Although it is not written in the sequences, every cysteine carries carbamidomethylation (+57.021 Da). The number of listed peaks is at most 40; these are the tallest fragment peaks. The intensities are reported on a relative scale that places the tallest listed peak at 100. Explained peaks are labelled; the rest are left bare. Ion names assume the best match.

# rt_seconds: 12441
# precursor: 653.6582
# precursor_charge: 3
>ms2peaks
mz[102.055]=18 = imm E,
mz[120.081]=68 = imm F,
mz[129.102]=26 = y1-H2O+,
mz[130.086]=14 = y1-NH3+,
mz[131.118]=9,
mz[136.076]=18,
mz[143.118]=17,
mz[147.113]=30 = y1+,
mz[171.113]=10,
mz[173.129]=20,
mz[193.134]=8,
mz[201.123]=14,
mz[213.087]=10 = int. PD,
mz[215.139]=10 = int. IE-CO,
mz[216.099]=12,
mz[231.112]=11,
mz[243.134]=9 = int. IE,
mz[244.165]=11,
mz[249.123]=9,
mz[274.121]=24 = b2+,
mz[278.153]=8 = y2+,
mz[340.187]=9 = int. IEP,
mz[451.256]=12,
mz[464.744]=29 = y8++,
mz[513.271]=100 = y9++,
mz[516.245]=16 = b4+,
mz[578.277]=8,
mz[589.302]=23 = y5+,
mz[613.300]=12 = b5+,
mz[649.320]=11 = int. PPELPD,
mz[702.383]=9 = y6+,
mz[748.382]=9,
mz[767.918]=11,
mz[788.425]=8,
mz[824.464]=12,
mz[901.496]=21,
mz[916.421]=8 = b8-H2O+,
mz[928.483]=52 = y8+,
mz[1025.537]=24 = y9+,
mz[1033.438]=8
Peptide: LCIEPFSSPPELPDVMK
Conf.: very strong
Modified residues: only the fixed ones
Elemental formula: C88H139N19O27S2
Theoretical neutral mass: 1957.9529 Da
Error: -0.1 ppm
Matched intensity: 69%
Bonds covered: 9 of 16
From protein: Elongin-B (ELOB, Q15370)
Location: 88-104
Organism: Homo sapiens
Neutral mass: 1957.953 Da
Residues the ladder does not order: L1-C2, I3-E4, F6-S8, P10-E11, P13-V15

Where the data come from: The sample material stems from Homo sapiens. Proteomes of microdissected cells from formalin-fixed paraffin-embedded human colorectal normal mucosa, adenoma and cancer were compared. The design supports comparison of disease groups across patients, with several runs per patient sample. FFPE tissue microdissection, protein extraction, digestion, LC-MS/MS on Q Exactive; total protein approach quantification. Sample conditions: material: colorectal tissue, microdissected cells (FFPE); clinical group: cancer. Fragmentation method: HCD.